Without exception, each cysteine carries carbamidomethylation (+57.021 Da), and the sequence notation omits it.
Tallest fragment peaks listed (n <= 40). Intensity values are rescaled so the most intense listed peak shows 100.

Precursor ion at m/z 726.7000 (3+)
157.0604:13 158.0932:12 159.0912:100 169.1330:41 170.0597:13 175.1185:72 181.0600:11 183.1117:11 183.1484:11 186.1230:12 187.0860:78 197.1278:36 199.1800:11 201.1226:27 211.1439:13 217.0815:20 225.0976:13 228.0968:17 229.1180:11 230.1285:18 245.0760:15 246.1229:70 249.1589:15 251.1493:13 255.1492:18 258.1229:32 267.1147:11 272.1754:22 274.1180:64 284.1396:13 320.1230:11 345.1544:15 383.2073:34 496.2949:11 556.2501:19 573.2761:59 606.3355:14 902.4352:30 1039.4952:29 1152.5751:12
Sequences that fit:
1. SWAWLPVWLHSLEPWDR (confidence 0.90)
PTMs: none
Formula: C107H144N26O24
Monoisotopic mass: 2177.0847 Da
Matched intensity: 71%
Bond coverage: 7 of 16
Protein match: Sodium-dependent phosphate transport protein 2C (SLC34A3, Q8N130)
Organism: Homo sapiens
Neutral mass: 2177.078 Da
Labelled peaks: y1-NH3 at 158.0932 | imm. W at 159.0912 | int(PV-CO) at 169.1330 | y1 at 175.1185 | int(SL-H2O) at 183.1117 | int(LP-CO) at 183.1484 | int(PV) at 197.1278 | int(SL) at 201.1226 | int(LP) at 211.1439 | int(HS) at 225.0976 | int(WA-CO) at 230.1285 | a2 at 246.1229 | int(LH) at 251.1493 | int(WA) at 258.1229 | b2 at 274.1180 | int(PW) at 284.1396 | b3 at 345.1544 | int(PVW) at 383.2073 | y4-NH3 at 556.2501 | y4 at 573.2761 | y7 at 902.4352 | y8 at 1039.4952 | y9 at 1152.5751

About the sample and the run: This sample is of Homo sapiens origin. The sample: material: urinary exosomes. Cleaved with trypsin. Acquired with HCD fragmentation.